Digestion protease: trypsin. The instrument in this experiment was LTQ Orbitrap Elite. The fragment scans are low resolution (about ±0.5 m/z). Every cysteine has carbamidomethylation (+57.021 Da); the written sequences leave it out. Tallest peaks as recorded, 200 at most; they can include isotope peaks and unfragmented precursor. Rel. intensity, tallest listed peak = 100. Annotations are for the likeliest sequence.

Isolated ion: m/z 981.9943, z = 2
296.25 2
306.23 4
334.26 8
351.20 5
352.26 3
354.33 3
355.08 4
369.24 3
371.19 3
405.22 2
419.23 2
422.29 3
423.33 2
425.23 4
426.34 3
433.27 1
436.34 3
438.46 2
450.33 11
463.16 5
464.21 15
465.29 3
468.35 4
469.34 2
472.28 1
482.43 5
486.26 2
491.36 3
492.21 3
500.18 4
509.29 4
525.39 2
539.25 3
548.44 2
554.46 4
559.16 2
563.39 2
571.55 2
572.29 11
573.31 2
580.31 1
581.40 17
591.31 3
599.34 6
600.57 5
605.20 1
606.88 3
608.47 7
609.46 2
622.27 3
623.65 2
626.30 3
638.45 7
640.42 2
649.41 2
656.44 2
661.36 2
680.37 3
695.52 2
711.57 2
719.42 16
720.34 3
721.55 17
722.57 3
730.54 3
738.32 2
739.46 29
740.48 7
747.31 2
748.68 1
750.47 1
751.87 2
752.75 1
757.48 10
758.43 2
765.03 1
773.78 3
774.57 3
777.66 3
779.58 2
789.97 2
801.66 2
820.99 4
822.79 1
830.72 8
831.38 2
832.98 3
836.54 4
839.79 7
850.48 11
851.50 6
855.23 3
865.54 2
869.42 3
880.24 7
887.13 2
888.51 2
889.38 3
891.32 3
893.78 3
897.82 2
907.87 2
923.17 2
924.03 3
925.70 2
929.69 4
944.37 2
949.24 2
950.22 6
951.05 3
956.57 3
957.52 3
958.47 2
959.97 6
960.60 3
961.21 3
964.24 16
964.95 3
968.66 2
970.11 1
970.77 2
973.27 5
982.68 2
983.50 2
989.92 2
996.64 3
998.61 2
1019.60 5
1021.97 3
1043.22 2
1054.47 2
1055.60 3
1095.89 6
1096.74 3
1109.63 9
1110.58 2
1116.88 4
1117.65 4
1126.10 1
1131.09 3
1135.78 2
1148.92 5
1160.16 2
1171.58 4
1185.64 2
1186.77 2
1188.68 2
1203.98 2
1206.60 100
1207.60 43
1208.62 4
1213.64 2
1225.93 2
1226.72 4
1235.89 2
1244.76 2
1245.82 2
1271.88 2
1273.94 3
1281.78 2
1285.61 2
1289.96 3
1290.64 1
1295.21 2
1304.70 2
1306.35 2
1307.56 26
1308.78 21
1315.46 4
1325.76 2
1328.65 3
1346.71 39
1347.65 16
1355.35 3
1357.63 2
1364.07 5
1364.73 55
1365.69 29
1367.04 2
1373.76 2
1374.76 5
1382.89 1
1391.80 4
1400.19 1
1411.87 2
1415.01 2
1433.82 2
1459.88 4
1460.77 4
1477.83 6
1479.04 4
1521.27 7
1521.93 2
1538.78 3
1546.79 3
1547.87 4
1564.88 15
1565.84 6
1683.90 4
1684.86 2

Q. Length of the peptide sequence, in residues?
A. 17 residues in total.

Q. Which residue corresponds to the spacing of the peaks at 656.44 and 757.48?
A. Gap 101.04: threonine (T), residue mass 101.05.

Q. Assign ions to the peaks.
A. y9+ at 1206.60 | y11+ at 1364.73 | y9+ iso1 at 1207.60 | y11-H2O+ at 1346.71 | b8-H2O+ or y12++ at 739.46 | y11+ iso1 at 1365.69 | y10+ at 1307.56 | b6-H2O+ at 581.40 | y11-H2O+ iso1 at 1347.65 | y5+ at 719.42 | y13+ at 1564.88 | y4+ at 572.29 | y6+ at 850.48 | b8+ at 757.48 | y8+ at 1109.63 | y14-H2O++ at 830.72 | b7-H2O+ at 638.45 | y12+ at 1477.83 | b6+ at 599.34 | y13+ iso1 at 1565.84 | y6+ iso1 at 851.50 | y3+ at 425.23 | y12-NH3+ at 1460.77 | b9-H2O+ at 836.54 | b13+ at 1391.80 | b5-H2O+ at 468.35 | b12-H2O+ at 1226.72 | b15-H2O+ at 1683.90 | y13-H2O+ at 1546.79 | y5+ iso1 at 720.34 | b10-H2O+ at 996.64 | b14+ at 1538.78 | y4+ iso1 at 573.31 | b5+ at 486.26 | b7+ at 656.44 | b13-H2O+ at 1373.76 | y8+ iso1 at 1110.58 | b15-H2O+ iso1 at 1684.86 | b8+ iso1 at 758.43

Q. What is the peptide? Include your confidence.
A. VSVLSLGTPCVMFFYSR
ID confidence: firm

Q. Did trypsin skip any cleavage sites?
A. Count: 0.

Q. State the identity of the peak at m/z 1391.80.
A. The ion at m/z 1391.80 is b13+, corresponding to the first 13 residues (VSVLSLGTPCVMF), charge 1+.